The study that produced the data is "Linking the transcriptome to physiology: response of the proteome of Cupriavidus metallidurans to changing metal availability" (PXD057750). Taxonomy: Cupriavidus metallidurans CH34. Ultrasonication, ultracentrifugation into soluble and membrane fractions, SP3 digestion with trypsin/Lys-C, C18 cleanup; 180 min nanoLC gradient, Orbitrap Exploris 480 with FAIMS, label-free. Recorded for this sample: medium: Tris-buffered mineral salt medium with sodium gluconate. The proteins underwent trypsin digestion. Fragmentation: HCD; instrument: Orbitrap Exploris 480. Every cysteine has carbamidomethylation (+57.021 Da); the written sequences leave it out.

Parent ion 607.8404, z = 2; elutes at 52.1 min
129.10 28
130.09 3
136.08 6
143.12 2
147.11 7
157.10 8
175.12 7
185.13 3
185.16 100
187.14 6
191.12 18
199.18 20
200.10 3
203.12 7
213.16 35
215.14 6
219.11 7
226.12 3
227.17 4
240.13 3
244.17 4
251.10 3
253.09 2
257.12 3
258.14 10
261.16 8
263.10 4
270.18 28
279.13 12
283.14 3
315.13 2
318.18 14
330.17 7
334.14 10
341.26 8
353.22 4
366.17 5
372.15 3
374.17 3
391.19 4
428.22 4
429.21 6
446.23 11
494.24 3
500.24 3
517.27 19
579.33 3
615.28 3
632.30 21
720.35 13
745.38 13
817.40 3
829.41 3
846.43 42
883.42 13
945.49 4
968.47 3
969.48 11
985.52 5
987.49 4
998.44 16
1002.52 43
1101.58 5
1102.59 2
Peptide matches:
1. LVGVTIDAQGNK (confident)
Mods: none; Chemical formula: C52H91N15O18; Monoisotopic mass: 1213.6667 Da; Explained intensity: 67%; Bond coverage: 11 of 11; Measured neutral mass: 1213.666 Da
Peak assignments: 129.10 is y1-H2O; 130.09 is y1-NH3; 147.11 is y1; 157.10 is int(VG); 185.16 is a2; 187.14 is int(TI-CO); 200.10 is int(AQ); 213.16 is b2; 215.14 is int(TI); 240.13 is int(GVT-H2O); 257.12 is int(AQG); 258.14 is int(GVT); 261.16 is y2; 270.18 is b3; 315.13 is int(DAQ); 318.18 is y3; 330.17 is int(TID); 372.15 is int(DAQG); 429.21 is y4-NH3; 446.23 is y4; 500.24 is y5-NH3; 517.27 is y5; 632.30 is y6; 745.38 is y7; 829.41 is y8-NH3; 846.43 is y8; 945.49 is y9; 1002.52 is y10; 1101.58 is y11
Probably mixed in: AFDYISESER (2+), giving 175.12 is y1; 219.11 is b2; 334.14 is b3; 391.19 is y3; 720.35 is y6; 883.42 is y7; 998.44 is y8